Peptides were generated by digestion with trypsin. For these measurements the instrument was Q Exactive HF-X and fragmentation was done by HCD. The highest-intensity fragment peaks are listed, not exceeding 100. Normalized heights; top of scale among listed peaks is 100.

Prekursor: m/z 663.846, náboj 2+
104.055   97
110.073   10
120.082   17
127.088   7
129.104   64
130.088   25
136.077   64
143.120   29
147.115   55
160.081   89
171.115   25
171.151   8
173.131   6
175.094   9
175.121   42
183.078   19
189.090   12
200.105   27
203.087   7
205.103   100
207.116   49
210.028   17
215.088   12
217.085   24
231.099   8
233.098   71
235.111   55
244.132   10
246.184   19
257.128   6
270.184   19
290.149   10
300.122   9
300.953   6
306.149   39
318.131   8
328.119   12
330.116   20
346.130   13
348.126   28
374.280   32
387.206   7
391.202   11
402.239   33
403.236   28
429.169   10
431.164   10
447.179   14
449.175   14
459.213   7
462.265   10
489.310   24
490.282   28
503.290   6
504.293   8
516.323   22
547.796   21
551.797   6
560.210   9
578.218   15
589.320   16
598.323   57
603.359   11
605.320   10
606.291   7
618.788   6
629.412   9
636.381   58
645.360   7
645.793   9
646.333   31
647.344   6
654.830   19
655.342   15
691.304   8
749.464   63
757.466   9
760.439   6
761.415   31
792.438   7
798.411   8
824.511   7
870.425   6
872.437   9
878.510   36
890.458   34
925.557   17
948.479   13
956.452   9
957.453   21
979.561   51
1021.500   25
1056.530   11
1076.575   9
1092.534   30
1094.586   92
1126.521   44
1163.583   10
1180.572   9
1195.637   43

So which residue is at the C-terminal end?
The residue is lysine (K).

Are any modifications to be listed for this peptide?
No, none to report.

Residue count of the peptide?
11 residues.

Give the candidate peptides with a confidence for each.
MTDTEIFDKVK
Posterior probability: 99%

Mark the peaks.
104.055: imm(M); 120.082: imm(F); 129.104: y(1)-H2O; 130.088: y(1)-NH3; 147.115: y(1); 189.090: TD-CO internal; 205.103: a(2); 215.088: b(2)-H2O; 217.085: TD internal; 231.099: TE internal; 233.098: b(2); 244.132: DK internal; 246.184: y(2); 300.122: TDT-H2O internal; 318.131: TDT internal; 328.119: DTE-H2O internal; 330.116: b(3)-H2O; 346.130: DTE internal; 348.126: b(3); 374.280: y(3); 391.202: FDK internal; 431.164: b(4)-H2O; 447.179: TDTE internal; 449.175: b(4); 459.213: DTEI internal; 489.310: y(4); 490.282: y(8)²⁺; 547.796: y(9)²⁺; 560.210: b(5)-H2O; 578.218: b(5); 589.320: y(10)-H2O²⁺; 598.323: y(10)²⁺; 636.381: y(5); 654.830: prec-H2O²⁺; 691.304: b(6); 749.464: y(6); 878.510: y(7); 979.561: y(8); 1076.575: y(9)-H2O; 1094.586: y(9); 1180.572: b(10); 1195.637: y(10)
Probably mixed in: YAAMEGVDETIK, charge 2, m/z 663.82; its peaks: 235.111: b(2); 306.149: b(3); 605.320: y(5); 761.415: y(7); 890.458: y(8); 1021.500: y(9); 1092.534: y(10); 1163.583: y(11)